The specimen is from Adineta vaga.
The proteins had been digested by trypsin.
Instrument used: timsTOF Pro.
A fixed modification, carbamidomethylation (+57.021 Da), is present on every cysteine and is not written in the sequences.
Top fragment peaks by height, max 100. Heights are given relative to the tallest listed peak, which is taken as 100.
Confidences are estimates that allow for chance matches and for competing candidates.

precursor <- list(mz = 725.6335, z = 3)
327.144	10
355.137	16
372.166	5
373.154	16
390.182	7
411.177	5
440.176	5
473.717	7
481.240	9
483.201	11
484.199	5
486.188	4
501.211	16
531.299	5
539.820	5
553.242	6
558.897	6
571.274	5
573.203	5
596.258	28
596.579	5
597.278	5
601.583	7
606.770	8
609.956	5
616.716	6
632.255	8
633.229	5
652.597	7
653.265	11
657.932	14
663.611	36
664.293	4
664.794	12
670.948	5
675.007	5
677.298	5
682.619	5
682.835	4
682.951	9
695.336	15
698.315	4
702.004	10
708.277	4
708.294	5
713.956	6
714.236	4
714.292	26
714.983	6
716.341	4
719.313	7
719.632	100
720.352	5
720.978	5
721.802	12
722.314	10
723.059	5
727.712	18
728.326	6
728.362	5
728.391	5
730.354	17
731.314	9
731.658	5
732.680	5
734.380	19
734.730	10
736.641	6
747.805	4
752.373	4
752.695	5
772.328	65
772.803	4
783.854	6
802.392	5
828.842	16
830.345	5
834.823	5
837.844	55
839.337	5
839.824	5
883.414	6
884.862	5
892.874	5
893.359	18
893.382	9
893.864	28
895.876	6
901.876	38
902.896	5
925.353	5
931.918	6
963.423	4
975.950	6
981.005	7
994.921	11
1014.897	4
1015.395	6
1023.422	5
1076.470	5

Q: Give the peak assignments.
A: 719.632 precursor-H2O^3, 772.328 y13^2, 837.844 y14^2, 901.876 y15^2, 663.611 y16^3, 893.864 y15-NH3^2 isotope, 596.258 y5, 893.359 y15-NH3^2, 828.842 y14-H2O^2, 373.154 b3, 501.211 b4, 355.137 b3-H2O, 695.336 y6, 721.802 y12^2, 483.201 b4-H2O, 994.921 y16^2, 893.382 y15-H2O^2 isotope, 682.951 y17^3 isotope, 481.240 y4, 632.255 b5, 606.770 y10^2, 473.717 y8^2, 601.583 y15^3, 1015.395 b17^2 isotope, 1023.422 y17^2, 892.874 y15-H2O^2, 372.166 internal GWQ, 682.619 y17^3, 1014.897 b17^2, 664.293 y11^2

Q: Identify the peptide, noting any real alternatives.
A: EGWQMTDDHENHVN(deam)GNYK [95%]